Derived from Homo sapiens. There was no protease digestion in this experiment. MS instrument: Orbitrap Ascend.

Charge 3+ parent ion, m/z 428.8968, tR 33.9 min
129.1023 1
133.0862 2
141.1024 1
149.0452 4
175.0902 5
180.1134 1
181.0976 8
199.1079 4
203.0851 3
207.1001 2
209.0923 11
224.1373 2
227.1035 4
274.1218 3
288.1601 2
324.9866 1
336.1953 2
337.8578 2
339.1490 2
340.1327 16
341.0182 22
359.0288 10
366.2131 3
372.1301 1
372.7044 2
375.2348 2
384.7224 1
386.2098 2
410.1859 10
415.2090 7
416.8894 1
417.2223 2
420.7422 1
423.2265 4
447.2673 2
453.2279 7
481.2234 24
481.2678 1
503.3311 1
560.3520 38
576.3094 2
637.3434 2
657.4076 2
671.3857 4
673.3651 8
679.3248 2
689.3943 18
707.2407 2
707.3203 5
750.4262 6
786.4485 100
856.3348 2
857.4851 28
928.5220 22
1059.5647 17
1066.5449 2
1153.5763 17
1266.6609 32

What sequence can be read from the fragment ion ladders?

The 3+ precursor at m/z 428.8968 corresponds to a neutral mass of 1283.669 Da.

y series, C-terminal residue first, counted from water plus a proton (19.018):
y 375.2348: +356.2170 = an open gap
y 503.3311: +128.0963 = K
y 560.3520: +57.0209 = G
y 689.3943: +129.0423 = E
y 786.4485: +97.0542 = P
y 857.4851: +71.0366 = A
y 928.5220: +71.0369 = A
y 1059.5647: +131.0427 = M
From the last y ion to the whole peptide (MH+): 225.11 = a gap that fits P + Q (order open)

Here is the b series, read from the N-terminus and starting from a proton (1.007):
b 1066.5449: +1065.5376 = an open gap
b 1153.5763: +87.0314 = S
Between the last b ion and the whole peptide (MH+ - H2O): 113.09 = L/I

Between the cleavages of b 1066.5449 and y 375.2348, by the precursor mass: 156.10 = R

The steps fix (225.11 Da)MAAPEGKRSL, where a mass stands for residues that they leave open. I and L are not distinguished.

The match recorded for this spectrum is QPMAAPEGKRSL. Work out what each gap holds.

- QP: calculated 225.111, observed 225.11
Calculated mass 1283.666 Da; observed 1283.669 Da.

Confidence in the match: very strong
Fragment assignments:
- internal MA-CO, 175.0902
- internal PE-CO, 199.1079
- internal MA, 203.0851
- b(2)-NH3, 209.0923
- internal PE, 227.1035
- internal MAA, 274.1218
- y(6)-H2O^2, 336.1953
- b(3)-H2O, 339.1490
- b(3)-NH3, 340.1327
- y(3), 375.2348
- y(7)-H2O^2, 384.7224
- y(11)^3, 386.2098
- b(4)-H2O, 410.1859
- b(5)-H2O, 481.2234
- y(4), 503.3311
- y(5), 560.3520
- y(6)-H2O, 671.3857
- y(6), 689.3943
- b(7)-H2O, 707.3203
- y(7), 786.4485
- y(8), 857.4851
- y(9), 928.5220
- y(10), 1059.5647
- b(10), 1066.5449
- b(11), 1153.5763